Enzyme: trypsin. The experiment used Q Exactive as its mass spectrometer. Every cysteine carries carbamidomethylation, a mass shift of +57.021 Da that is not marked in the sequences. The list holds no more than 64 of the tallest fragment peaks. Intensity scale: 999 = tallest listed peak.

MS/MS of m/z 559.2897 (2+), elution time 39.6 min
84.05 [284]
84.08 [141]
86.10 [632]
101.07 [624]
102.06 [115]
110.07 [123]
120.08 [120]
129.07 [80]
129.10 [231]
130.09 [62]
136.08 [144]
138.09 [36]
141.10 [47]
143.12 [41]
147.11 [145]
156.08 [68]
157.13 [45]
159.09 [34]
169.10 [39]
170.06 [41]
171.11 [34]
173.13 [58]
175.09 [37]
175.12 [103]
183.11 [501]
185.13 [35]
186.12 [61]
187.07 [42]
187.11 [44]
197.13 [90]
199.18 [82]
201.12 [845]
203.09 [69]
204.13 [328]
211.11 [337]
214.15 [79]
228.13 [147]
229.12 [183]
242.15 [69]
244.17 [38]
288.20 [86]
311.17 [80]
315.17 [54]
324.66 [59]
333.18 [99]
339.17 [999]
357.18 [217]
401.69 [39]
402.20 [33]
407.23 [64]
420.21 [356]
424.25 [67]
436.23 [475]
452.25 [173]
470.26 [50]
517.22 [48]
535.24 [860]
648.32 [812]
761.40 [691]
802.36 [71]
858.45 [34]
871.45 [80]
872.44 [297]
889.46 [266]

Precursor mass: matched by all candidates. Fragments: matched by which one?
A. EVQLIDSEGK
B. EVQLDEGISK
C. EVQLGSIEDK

Answer: A

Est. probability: 99%
Interpreted peaks: 84.05 -> immonium E-H2O; 84.08 -> immonium K-NH3; 86.10 -> immonium L/I; 101.07 -> immonium Q; 102.06 -> a1; 129.10 -> y1-H2O; 130.09 -> y1-NH3; 147.11 -> y1; 186.12 -> y2-H2O; 187.07 -> int. EG; 187.11 -> y2-NH3; 201.12 -> a2; 204.13 -> y2; 211.11 -> b2-H2O; 214.15 -> int. QL-CO; 228.13 -> int. VQ; 229.12 -> b2; 242.15 -> int. QL; 315.17 -> y3-H2O; 324.66 -> y6^2+; 333.18 -> y3; 339.17 -> b3-H2O; 357.18 -> b3; 402.20 -> y4-H2O; 420.21 -> y4; 436.23 -> y8-H2O^2+; 452.25 -> b4-H2O; 470.26 -> b4; 517.22 -> y5-H2O; 535.24 -> y5; 648.32 -> y6; 761.40 -> y7; 871.45 -> y8-H2O; 872.44 -> y8-NH3; 889.46 -> y8